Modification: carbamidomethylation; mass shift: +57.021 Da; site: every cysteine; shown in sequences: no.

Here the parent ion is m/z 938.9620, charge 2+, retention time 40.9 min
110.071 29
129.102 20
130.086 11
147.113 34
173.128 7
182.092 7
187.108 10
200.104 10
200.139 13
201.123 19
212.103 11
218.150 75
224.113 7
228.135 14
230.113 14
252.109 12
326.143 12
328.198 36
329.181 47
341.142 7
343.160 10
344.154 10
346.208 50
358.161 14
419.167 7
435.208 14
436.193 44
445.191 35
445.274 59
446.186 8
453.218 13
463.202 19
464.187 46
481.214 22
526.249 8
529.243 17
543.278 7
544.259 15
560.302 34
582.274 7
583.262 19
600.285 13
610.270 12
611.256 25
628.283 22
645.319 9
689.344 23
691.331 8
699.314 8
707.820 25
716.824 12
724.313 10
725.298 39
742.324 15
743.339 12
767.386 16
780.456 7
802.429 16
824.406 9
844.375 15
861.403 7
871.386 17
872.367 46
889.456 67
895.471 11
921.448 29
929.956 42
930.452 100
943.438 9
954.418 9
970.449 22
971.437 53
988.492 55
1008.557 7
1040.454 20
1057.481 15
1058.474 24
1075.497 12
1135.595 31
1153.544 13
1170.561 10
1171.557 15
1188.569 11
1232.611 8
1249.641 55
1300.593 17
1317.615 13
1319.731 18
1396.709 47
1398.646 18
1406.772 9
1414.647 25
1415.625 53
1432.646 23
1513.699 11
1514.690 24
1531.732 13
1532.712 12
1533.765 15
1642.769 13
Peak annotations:
mz,ion
147.113,y1
218.150,y2
346.208,y3
445.274,y4
560.302,y5
689.344,y6
802.429,y7
889.456,y8
1135.595,y10
1249.641,y11
1396.709,y12
1533.765,y13
767.386,y13++
824.406,y14++
230.113,b2
344.154,b3
481.214,b4
628.283,b5
742.324,b6
1075.497,b9
1188.569,b10
1317.615,b11
1432.646,b12
716.824,b12++
129.102,y1-H2O
130.086,y1-NH3
200.139,y2-H2O
201.123,y2-NH3
328.198,y3-H2O
329.181,y3-NH3
543.278,y5-NH3
1232.611,y11-NH3
212.103,b2-H2O
326.143,b3-H2O
463.202,b4-H2O
464.187,b4-NH3
610.270,b5-H2O
611.256,b5-NH3
724.313,b6-H2O
725.298,b6-NH3
871.386,b7-H2O
872.367,b7-NH3
970.449,b8-H2O
971.437,b8-NH3
1057.481,b9-H2O
1058.474,b9-NH3
529.243,b9-H2O++
1170.561,b10-H2O
1171.557,b10-NH3
1300.593,b11-NH3
1414.647,b12-H2O
1415.625,b12-NH3
707.820,b12-H2O++
1513.699,b13-H2O
1514.690,b13-NH3
453.218,a4
600.285,a5
929.956,precursor-H2O++
930.452,precursor-NH3++
187.108,VS internal
200.104,QA internal
224.113,NH-CO internal
228.135,VQ internal
252.109,NH internal
343.160,DVQ internal
358.161,LED internal
445.191,SLED internal
110.071,H immonium
Matches:
#1 QTNHFNFVSLEDVQAK: 99%
Modifications: none | Formula: C83H125N23O27 | Precursor error: -1.1 ppm | Backbone bonds with an ion: 13 of 15 | Protein: Serpin domain-containing protein (LOC519132, A0AAA9SCI0) | Position in protein: 214-229 | Protein's organism: Bos taurus | Neutral mass: 1875.909 Da

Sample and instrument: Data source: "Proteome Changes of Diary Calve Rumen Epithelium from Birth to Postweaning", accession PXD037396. The biological source of the sample is Bos taurus. Sample details: strain: Holstein; material: rumen epithelium. enzyme=trypsin. Instrument: Q Exactive HF (fragmentation by HCD).